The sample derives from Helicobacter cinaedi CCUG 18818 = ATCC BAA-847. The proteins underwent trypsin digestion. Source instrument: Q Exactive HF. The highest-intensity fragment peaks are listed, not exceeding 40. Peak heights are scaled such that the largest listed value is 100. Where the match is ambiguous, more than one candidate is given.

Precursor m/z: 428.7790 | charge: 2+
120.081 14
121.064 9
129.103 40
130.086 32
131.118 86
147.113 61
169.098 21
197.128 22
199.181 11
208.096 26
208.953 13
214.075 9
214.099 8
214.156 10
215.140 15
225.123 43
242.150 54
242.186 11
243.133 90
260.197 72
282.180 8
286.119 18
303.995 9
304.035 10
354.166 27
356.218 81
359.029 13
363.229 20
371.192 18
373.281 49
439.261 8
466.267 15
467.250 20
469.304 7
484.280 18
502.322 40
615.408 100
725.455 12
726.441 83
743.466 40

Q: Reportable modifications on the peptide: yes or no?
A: No.

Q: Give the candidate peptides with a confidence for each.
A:
#1 LQIELLK	99%

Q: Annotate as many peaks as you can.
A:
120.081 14 n/a
121.064 9 n/a
129.103 40 y1-H2O
130.086 32 y1-NH3
131.118 86 n/a
147.113 61 y1
169.098 21 n/a
197.128 22 n/a
199.181 11 n/a
208.096 26 n/a
208.953 13 n/a
214.075 9 n/a
214.099 8 n/a
214.156 10 a2
215.140 15 int IE-CO
225.123 43 b2-NH3
242.150 54 b2
242.186 11 y2-H2O
243.133 90 int IE
260.197 72 y2
282.180 8 n/a
286.119 18 n/a
303.995 9 n/a
304.035 10 n/a
354.166 27 n/a
356.218 81 int IEL
359.029 13 n/a
363.229 20 y6-H2O++
371.192 18 int QIE
373.281 49 y3
439.261 8 n/a
466.267 15 b4-H2O
467.250 20 b4-NH3
469.304 7 int IELL
484.280 18 b4
502.322 40 y4
615.408 100 y5
725.455 12 y6-H2O
726.441 83 y6-NH3
743.466 40 y6

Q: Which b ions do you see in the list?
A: b2 and b4.